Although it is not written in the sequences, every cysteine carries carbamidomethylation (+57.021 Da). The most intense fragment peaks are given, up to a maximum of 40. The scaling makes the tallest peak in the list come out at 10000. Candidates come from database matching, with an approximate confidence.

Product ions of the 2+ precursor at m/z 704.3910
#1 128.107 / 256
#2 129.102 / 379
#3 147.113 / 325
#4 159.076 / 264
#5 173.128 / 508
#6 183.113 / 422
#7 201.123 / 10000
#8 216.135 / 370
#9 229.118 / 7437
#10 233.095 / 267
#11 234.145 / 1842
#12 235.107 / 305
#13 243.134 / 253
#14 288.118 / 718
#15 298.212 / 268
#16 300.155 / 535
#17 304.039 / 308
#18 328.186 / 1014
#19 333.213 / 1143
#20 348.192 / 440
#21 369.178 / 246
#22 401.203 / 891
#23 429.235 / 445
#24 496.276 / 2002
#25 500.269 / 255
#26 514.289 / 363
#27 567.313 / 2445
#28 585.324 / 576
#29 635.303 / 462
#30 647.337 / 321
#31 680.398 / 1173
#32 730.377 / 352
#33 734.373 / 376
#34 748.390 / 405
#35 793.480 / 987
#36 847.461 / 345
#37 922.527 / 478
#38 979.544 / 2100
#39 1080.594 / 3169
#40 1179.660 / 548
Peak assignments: y1 +K 147.113, y2 +S 234.145, y3 +V 333.213, y4 +Y 496.276, y5 +A 567.313, y6 +I 680.398, y7 +L 793.480, y8 +E 922.527, y9 +G 979.544, y10 +T 1080.594, y11 +V 1179.660, b2 +DL 229.118, b3 +V 328.186, b4 +T 429.235, y1-H2O 129.102, y2-H2O 216.135, a2 201.123, int TG 159.076, int AY 235.107, int EL 243.134, int TGE 288.118, int LIA 298.212, int GEL 300.155, int IAY 348.192, int TGEL 401.203
Top hit: DLVTGELIAYVSK
Reliability: 0.99
Modifications: none | Formula: C64H106N14O21 | Precursor error: +1.2 ppm | Share of listed intensity explained: 88% | From protein: Fumarate reductase flavoprotein subunit (frdA, A0AAI8MPC7) | Protein positions: 198-210 | Protein's organism: Helicobacter cinaedi | Observed mass: 1406.767 Da | Stretches of unproven order: D1-L2

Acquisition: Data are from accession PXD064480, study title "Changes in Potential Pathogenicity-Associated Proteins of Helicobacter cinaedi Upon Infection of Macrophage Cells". Species: Helicobacter cinaedi CCUG 18818 = ATCC BAA-847. Experimental condition: strain: ATCC BAA-847. The proteins had been digested by trypsin. Measured on Q Exactive HF.